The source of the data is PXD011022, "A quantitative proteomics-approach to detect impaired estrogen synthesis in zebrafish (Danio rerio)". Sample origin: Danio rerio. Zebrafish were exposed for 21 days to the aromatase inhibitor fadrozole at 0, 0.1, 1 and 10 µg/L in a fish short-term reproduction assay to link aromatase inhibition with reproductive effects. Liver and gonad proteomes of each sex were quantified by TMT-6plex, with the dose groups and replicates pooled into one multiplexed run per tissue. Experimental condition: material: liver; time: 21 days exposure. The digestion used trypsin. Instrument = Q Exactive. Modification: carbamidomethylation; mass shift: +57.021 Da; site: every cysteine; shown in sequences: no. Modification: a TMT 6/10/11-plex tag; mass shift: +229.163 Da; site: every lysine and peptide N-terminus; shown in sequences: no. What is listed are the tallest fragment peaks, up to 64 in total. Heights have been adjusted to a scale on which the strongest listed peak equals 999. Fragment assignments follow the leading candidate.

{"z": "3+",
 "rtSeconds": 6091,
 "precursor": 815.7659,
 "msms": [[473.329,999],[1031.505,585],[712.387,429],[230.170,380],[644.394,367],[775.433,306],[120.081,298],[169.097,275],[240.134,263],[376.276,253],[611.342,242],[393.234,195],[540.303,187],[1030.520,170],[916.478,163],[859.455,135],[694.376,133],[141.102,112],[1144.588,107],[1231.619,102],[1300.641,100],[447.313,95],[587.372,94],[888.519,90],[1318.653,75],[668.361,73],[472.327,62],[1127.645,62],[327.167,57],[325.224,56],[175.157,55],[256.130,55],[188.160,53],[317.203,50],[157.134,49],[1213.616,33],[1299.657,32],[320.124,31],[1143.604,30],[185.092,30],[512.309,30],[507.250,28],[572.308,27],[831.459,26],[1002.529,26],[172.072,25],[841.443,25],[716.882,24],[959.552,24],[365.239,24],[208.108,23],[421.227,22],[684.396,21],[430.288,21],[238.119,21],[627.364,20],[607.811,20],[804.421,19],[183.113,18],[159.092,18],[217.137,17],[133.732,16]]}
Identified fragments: y1 +K (376.276), y2 +P (473.329), y3 +N (587.372), y4 +G (644.394), y5 +M (775.433), y6 +I (888.519), y7 +A (959.552), y9 +PA (1127.645), b1 +Y (393.234), b2 +F (540.303), b3 +A (611.342), b4 +T (712.387), b5 +F (859.455), b6 +G (916.478), b7 +N[Deamidated] (1031.505), b8 +L (1144.588), b9 +S (1231.619), b10 +S (1318.653), y4-NH3 (627.364), b4-H2O (694.376), b5-H2O (841.443), b9-H2O (1213.616), b10-H2O (1300.641), a1 (365.239), a2 (512.309), a4 (684.396), a5 (831.459), internal-PA-CO (141.102), internal-PA (169.097), internal-GN (172.072), internal-SP (185.092), internal-SPA-H2O (238.119), internal-PAA (240.134), internal-SPA (256.130), internal-FGN[Deamidated] (320.124), internal-SPAA (327.167), imm(F) (120.081), intact tag (230.170)
Proposed peptides:
#1 YFATFGN[Deamidated]LSSPAAIMGNPK (95%)
Mods: deamidation on N7
Mass error: -2.3 ppm
Bond coverage: 17 of 18
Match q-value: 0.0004
Observed mass: 2444.276 Da